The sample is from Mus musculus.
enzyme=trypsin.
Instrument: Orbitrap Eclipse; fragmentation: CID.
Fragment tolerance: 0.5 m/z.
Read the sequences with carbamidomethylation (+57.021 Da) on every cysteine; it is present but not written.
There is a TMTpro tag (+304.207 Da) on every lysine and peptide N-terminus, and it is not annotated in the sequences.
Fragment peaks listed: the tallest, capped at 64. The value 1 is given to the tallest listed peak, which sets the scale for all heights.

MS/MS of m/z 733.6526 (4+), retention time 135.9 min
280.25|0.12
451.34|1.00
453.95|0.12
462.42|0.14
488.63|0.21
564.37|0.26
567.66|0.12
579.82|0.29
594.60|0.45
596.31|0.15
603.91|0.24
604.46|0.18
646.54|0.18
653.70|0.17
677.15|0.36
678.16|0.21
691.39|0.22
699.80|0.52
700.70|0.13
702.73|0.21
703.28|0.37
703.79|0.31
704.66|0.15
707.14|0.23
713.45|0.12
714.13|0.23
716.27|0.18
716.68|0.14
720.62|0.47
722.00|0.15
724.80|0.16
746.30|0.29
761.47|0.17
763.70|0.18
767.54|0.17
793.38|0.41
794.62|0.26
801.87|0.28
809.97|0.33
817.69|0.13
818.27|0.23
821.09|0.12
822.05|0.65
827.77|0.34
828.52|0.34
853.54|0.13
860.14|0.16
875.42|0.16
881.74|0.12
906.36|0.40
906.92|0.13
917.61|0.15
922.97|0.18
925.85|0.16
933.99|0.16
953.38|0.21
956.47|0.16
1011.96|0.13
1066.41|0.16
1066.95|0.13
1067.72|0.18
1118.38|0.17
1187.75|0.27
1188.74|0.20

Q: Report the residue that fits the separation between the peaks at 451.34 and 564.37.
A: The gap equals 113.03 and corresponds to leucine or isoleucine (L/I), which has a residue mass of 113.08.

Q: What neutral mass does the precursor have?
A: 2930.581 Da, the result of (m/z minus 1.00728) times 4.

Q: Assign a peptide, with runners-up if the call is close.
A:
* LEVFLCCATQPIIESSTNIK: almost certain

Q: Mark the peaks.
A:
451.34	y1
793.38	b4
906.36	b5
703.28	y10²⁺
564.37	y2
818.27	y12²⁺
953.38	y6
646.54	b3
767.54	y11²⁺
761.47	y4-H2O
1066.41	b6
933.99	y14²⁺
860.14	b12-H2O²⁺
853.54	y13²⁺

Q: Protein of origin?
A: Protein XRP2 (Rp2, Q9EPK2), residues 122 to 141.

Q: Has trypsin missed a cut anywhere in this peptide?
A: None were missed.